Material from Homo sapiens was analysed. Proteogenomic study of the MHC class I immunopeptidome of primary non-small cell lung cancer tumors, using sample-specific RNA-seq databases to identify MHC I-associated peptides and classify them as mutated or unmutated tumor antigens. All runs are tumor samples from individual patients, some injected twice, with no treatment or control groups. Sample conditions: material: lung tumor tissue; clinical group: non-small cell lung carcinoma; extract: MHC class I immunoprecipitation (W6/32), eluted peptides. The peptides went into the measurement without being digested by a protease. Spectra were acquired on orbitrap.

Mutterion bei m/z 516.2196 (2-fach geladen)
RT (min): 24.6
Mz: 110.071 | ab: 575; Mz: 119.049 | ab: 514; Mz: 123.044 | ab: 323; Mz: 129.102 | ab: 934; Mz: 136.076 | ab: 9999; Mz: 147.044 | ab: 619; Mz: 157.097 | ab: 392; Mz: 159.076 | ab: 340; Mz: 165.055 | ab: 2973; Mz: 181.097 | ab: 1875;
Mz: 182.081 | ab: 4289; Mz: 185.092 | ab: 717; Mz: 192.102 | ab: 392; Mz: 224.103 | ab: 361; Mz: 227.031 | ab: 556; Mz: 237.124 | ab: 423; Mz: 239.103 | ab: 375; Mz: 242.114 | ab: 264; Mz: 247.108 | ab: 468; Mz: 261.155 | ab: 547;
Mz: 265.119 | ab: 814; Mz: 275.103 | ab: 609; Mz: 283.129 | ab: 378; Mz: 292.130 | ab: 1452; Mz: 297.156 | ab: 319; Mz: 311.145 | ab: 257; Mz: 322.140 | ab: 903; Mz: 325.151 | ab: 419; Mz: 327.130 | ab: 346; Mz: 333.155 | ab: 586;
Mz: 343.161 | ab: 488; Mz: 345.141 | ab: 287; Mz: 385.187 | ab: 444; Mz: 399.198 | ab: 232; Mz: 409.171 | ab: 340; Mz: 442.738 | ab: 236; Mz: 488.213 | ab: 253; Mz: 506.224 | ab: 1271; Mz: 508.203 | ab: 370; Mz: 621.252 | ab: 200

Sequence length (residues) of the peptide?
9 residues.

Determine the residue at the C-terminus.
Tyrosine, written Y.

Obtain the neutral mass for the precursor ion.
It is 1030.425 Da, since (m/z − 1.00728) × 2 gives that value.

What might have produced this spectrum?
YQTDPSGTY
P(correct): 0.99

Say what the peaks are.
| m/z | ion |
|---|---|
| 136.076 | immonium Y |
| 182.081 | y1 |
| 292.130 | b2 |
| 506.224 | y5-H2O |
| 322.140 | y3-H2O |
| 265.119 | y2-H2O |
| 185.092 | internal PS |
| 275.103 | b2-NH3 |
| 343.161 | internal PSGT |
| 157.097 | internal PS-CO |
| 283.129 | y2 |
| 508.203 | b4 |
| 224.103 | internal PSG-H2O |
| 327.130 | internal QTD-H2O |
| 159.076 | internal GT |
| 409.171 | y4-H2O |
| 345.141 | internal QTD |
| 242.114 | internal PSG |
| 621.252 | y6-H2O |

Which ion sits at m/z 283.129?
m/z: 283.129 | Ion: y2 | Description: the last 2 residues (TY), charge 1+

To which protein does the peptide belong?
Proteasome subunit alpha-type 8 (PSMA8, Q8TAA3), residues 153 to 161 (not unique: other genes encoding it, 1).

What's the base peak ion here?
For m/z 136.076, the assignment is immonium Y: the immonium ion of tyrosine.

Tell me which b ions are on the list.
b2 and b4.